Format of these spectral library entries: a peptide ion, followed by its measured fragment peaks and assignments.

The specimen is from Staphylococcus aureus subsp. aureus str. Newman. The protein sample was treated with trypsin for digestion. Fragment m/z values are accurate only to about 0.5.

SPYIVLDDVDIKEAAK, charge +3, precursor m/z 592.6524
184.96 = 1, 249.11 = 6, 277.21 = 2, 330.22 = 5, 348.12 = 8 "b3", 387.82 = 2, 400.37 = 1, 418.26 = 2 "y4"
433.30 = 5, 437.36 = 11 "y8++", 443.29 = 2, 461.29 = 7 "b4", 462.30 = 1 "b4 isotope", 494.92 = 8 "y9++", 531.38 = 7 "y14+++", 532.33 = 2
546.39 = 3 "y5", 552.41 = 12 "y10++", 560.33 = 5 "b5", 563.74 = 19 "y15+++", 583.80 = 2, 608.83 = 20 "y11++", 609.47 = 9, 656.05 = 1
658.57 = 100 "y12++", 659.44 = 3, 660.35 = 1, 673.36 = 3 "b6", 697.68 = 1, 715.09 = 41 "y13++", 738.49 = 1, 756.50 = 1
766.46 = 1, 774.16 = 10, 796.65 = 58 "y14++", 845.47 = 1, 903.51 = 3 "b8", 988.66 = 1, 1117.60 = 2 "b10", 1118.69 = 1 "b10 isotope"
1216.65 = 1 "y11"
Probability correct: 0.99

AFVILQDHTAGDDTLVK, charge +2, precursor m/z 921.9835
318.20 = 23 "b3", 332.21 = 12, 385.20 = 13, 403.33 = 16 "a4", 431.23 = 29 "b4", 460.26 = 44 "y4 or y9++", 544.40 = 25 "b5", 574.50 = 13
575.43 = 40 "y5", 576.41 = 20 "y5 isotope", 650.60 = 18 "y12++", 672.56 = 13 "b6", 690.35 = 19 "y6", 697.89 = 20 "y13-H2O++", 707.15 = 60 "y13++", 733.76 = 22
734.42 = 22, 742.75 = 29, 743.42 = 28, 747.38 = 53 "y7", 754.54 = 21 "y14-H2O++", 763.67 = 74 "y14++", 804.05 = 16 "y15-H2O++", 807.43 = 17
813.17 = 70 "y15++", 818.46 = 54 "y8", 819.52 = 19 "y8 isotope", 887.37 = 12, 890.78 = 16, 896.54 = 15 "a8", 904.33 = 47, 904.94 = 12
908.10 = 11, 913.13 = 66 "parent-H2O++", 1025.59 = 30 "b9", 1026.58 = 13 "b9 isotope", 1038.55 = 25 "y10-H2O", 1056.62 = 100 "y10", 1057.58 = 39 "y10 isotope", 1078.61 = 21 "b10-H2O"
1096.61 = 26 "b10", 1097.73 = 13 "b10 isotope", 1153.67 = 34 "b11", 1154.72 = 26 "b11 isotope", 1171.60 = 100 "y11", 1172.62 = 50 "y11 isotope", 1188.74 = 15, 1268.74 = 61 "b12"
1269.69 = 32 "b12 isotope", 1281.68 = 30 "y12-H2O", 1282.69 = 57 "y12-NH3", 1283.59 = 20 "y12-NH3 isotope", 1299.70 = 77 "y12", 1300.71 = 25 "y12 isotope", 1383.76 = 52 "b13", 1384.80 = 35 "b13 isotope"
1412.72 = 54 "y13", 1413.80 = 24 "y13 isotope", 1525.86 = 11 "y14", 1579.84 = 13 "b15-H2O", 1597.88 = 17 "b15", 1598.84 = 19 "b15 isotope", 1696.95 = 35 "b16", 1697.92 = 26 "b16 isotope"
Probability correct: 0.99

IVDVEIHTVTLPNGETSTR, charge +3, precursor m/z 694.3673
213.20 = 2 "b2", 336.54 = 2, 382.41 = 2, 390.24 = 2, 413.82 = 2, 422.36 = 19, 431.29 = 68 "y8++", 432.20 = 2
464.33 = 5 "y4", 487.93 = 14 "y9++", 489.66 = 6, 495.07 = 6, 496.12 = 5, 538.42 = 6, 545.39 = 17 "b10-H2O++", 552.51 = 7
554.34 = 11 "b10++", 555.17 = 5, 597.15 = 6, 601.97 = 39 "b11-H2O++", 611.10 = 12 "b11++", 626.14 = 5, 650.32 = 9 "y6", 651.35 = 6
659.62 = 5 "b12++", 676.26 = 5, 679.42 = 4, 682.67 = 9, 726.10 = 5, 749.66 = 3, 763.46 = 6 "y14++", 764.42 = 16 "y7"
765.59 = 3 "y7 isotope", 774.96 = 3, 790.23 = 3, 819.13 = 5, 827.93 = 5 "y15++", 842.49 = 5, 843.47 = 6 "y8-H2O", 844.46 = 7 "y8-NH3"
861.45 = 100 "y8", 862.50 = 18 "y8 isotope", 877.64 = 11 "y16++", 926.32 = 18, 935.20 = 98 "y17++", 936.19 = 3, 938.55 = 2, 939.64 = 3
974.76 = 3, 977.44 = 4, 984.91 = 8, 1006.66 = 9 "b9", 1007.65 = 2 "b9 isotope", 1075.04 = 2, 1075.73 = 9 "y10", 1076.58 = 2 "y10 isotope"
1089.71 = 9 "b10-H2O", 1090.84 = 4 "b10-H2O isotope", 1107.67 = 15 "b10", 1108.69 = 5 "b10 isotope", 1202.76 = 11 "b11-H2O", 1203.74 = 5 "b11-H2O isotope", 1220.75 = 20 "b11", 1221.75 = 7 "b11 isotope"
Probability correct: 0.99

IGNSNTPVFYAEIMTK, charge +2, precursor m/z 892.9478
379.35 = 3 "y3", 492.32 = 3 "y4", 507.25 = 4, 524.11 = 3, 525.23 = 4, 552.30 = 6, 553.32 = 5, 569.28 = 7 "b6-H2O"
570.32 = 8 "b6-NH3", 587.35 = 3 "b6", 621.41 = 6 "y5", 692.39 = 11 "y6", 698.40 = 4, 701.52 = 3, 707.40 = 4 "y12++", 714.35 = 3
741.85 = 4, 749.39 = 4, 765.09 = 4, 766.13 = 4, 785.25 = 4, 811.46 = 5, 855.50 = 14 "y7", 857.09 = 7
866.64 = 5, 874.75 = 21, 875.56 = 23, 877.49 = 5, 924.24 = 10, 940.71 = 5, 944.01 = 18, 963.93 = 9
984.44 = 4, 996.73 = 7, 1002.58 = 19 "y8", 1003.34 = 3, 1022.15 = 5, 1057.69 = 5, 1067.21 = 4, 1068.50 = 4
1070.72 = 3, 1075.45 = 4, 1094.91 = 5, 1101.77 = 3 "y9", 1130.53 = 3, 1137.42 = 3, 1146.66 = 3 "b11-H2O", 1153.93 = 4
1180.88 = 3, 1198.62 = 100 "y10", 1199.34 = 6, 1216.97 = 3, 1223.66 = 3, 1281.68 = 4 "y11-H2O", 1293.72 = 3 "b12", 1295.62 = 3
1299.80 = 14 "y11", 1371.64 = 3, 1389.81 = 3 "b13-NH3", 1395.71 = 4 "y12-H2O", 1396.86 = 3 "y12-H2O isotope", 1413.84 = 7 "y12", 1500.95 = 4 "y13", 1638.94 = 3 "b15"
Probability correct: 0.99

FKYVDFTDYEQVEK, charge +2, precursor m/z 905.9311
276.18 = 12 "y2 or b2", 439.26 = 29 "b3", 503.41 = 10 "y4", 534.40 = 9, 538.42 = 22 "b4", 554.37 = 12, 632.45 = 7 "y5", 653.43 = 40 "b5"
654.48 = 10 "b5 isotope", 688.91 = 7, 701.91 = 8, 707.27 = 7, 756.46 = 8, 782.29 = 21, 795.41 = 62 "y6", 796.59 = 18 "y6 isotope"
800.57 = 15 "b6", 832.79 = 21, 835.66 = 39, 836.58 = 19, 854.04 = 27, 879.92 = 13, 883.40 = 15, 884.61 = 18
887.79 = 11, 888.72 = 34, 897.04 = 11 "parent-H2O++", 897.77 = 12, 950.64 = 15, 951.57 = 8, 976.51 = 12, 997.71 = 9
1011.61 = 67 "y8", 1012.67 = 19 "y8 isotope", 1016.61 = 31 "b8", 1017.64 = 14 "b8 isotope", 1049.63 = 23, 1056.49 = 7, 1074.69 = 15, 1089.55 = 9
1148.83 = 19, 1149.68 = 9, 1158.76 = 100 "y9", 1159.65 = 31 "y9 isotope", 1175.69 = 10, 1179.76 = 7 "b9", 1183.89 = 8, 1259.77 = 9
1273.63 = 80 "y10", 1274.69 = 38 "y10 isotope", 1277.79 = 9, 1308.67 = 11 "b10", 1309.59 = 11 "b10 isotope", 1372.78 = 47 "y11", 1373.71 = 31 "y11 isotope", 1376.95 = 11
1518.98 = 10, 1535.77 = 99 "y12", 1536.81 = 67 "y12 isotope", 1537.76 = 7, 1607.95 = 16, 1608.93 = 10, 1665.08 = 10, 1666.00 = 13
Probability correct: 0.99